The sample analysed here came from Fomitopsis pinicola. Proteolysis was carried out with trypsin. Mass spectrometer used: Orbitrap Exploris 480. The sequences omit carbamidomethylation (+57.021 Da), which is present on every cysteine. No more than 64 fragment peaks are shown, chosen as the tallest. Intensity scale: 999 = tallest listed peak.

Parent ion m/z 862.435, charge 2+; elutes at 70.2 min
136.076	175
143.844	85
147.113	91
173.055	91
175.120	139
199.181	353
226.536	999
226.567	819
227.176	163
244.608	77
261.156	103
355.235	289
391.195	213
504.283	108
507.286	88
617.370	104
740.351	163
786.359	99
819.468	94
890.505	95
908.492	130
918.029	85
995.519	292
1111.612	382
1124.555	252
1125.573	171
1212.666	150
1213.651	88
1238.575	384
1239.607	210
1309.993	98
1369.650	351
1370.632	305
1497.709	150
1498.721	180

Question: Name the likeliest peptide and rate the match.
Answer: LIQMNESYQLLSER
Estimated confidence: 99%

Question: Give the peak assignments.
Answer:
y1	175.120
y3	391.195
y4	504.283
y5	617.370
y7	908.492
y8	995.519
y9	1124.555
y11	1369.650
y12	1497.709
b2	227.176
b3	355.235
y12-H2O(2+)	740.351
a2	199.181
immonium Y	136.076
y12 M+1	1498.721